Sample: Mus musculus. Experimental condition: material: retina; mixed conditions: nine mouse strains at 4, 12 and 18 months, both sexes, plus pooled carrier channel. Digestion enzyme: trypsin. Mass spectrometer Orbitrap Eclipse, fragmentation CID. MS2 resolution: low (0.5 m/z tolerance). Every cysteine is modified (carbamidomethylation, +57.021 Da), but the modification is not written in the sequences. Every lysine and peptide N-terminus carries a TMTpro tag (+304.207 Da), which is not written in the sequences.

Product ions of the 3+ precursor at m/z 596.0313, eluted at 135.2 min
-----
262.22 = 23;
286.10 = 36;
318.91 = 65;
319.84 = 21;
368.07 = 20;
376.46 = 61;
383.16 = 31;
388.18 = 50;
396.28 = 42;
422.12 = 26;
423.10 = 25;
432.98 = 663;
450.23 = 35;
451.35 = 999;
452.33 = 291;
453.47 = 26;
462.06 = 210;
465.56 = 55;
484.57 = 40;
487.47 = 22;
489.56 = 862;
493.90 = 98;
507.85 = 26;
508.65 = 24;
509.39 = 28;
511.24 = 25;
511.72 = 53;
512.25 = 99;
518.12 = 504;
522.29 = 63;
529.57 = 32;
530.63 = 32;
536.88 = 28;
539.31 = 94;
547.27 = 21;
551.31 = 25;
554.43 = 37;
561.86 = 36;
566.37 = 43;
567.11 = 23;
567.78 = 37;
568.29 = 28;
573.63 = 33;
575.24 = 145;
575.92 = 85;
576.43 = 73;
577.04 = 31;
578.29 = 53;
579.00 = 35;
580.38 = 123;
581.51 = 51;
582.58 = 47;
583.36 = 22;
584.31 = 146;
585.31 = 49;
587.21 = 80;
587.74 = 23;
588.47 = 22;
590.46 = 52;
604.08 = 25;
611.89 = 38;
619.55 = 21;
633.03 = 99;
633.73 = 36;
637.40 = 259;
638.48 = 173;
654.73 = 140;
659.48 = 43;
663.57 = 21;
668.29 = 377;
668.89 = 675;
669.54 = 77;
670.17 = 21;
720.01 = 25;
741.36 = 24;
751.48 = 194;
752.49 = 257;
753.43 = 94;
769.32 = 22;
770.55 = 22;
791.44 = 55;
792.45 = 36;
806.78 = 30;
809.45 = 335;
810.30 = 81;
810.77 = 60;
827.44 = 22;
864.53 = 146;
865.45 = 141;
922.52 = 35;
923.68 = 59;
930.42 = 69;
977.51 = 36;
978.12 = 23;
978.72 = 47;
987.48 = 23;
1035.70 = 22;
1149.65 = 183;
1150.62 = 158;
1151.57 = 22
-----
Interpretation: VYALLLGDWK
Probability: 0.99
Next best: none in contention
Mods: only the fixed ones; Calculated monoisotopic mass: 1785.0686 Da; Error: +1.9 ppm; Share of listed intensity explained: 58%; Cleavages seen: 6 of 9; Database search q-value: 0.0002; Organism: Mus musculus; Observed mass: 1785.072 Da
Peak identities: 432.98: b5++; 451.35: y1+; 452.33: y1+ M+1; 462.06: y5++; 489.56: b6++; 518.12: b7++ or y6++; 539.31: a2+; 575.24: b8++ or y7++; 637.40: y2+; 668.29: b9++; 751.48: b4+; 752.49: y3+; 753.43: y3+ M+1; 791.44: y4-H2O+; 809.45: y4+; 810.30: y4+ M+1; 864.53: b5+; 922.52: y5+; 1035.70: y6+; 1149.65: b8+; 1150.62: b8+ M+1